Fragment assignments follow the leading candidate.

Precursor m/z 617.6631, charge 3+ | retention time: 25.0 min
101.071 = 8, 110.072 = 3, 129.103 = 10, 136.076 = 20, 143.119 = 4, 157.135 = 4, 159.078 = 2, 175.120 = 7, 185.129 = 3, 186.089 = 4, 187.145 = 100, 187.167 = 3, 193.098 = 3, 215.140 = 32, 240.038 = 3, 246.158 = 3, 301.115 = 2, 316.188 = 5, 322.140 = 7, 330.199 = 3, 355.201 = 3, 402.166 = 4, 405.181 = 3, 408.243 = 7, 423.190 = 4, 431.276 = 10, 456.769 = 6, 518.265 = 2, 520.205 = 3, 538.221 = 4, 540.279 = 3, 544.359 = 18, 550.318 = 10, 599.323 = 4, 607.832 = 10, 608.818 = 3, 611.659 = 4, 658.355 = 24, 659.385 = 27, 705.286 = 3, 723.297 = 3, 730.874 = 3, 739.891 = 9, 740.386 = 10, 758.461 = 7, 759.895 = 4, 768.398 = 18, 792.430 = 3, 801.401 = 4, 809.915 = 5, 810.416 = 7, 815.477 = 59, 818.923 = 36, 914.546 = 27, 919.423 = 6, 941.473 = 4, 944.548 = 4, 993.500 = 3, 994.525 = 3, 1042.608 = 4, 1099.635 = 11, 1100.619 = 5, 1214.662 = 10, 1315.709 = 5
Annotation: none
Likeliest peptide: no peptide assigned
Precursor neutral mass: 1849.967 Da

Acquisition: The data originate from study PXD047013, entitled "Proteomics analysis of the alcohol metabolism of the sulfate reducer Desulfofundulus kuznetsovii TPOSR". Organism(s): Desulfofundulus sp. TPOSR. Recorded for this sample: strain: TPOSR (DSM 110707); genome: GCF_011393055.1; material: cells; treatment: lactate (20 mM) as electron donor; time: mid-exponential phase. The protease used was trypsin. MS2 spectra: HCD, acquired on Orbitrap Exploris 480.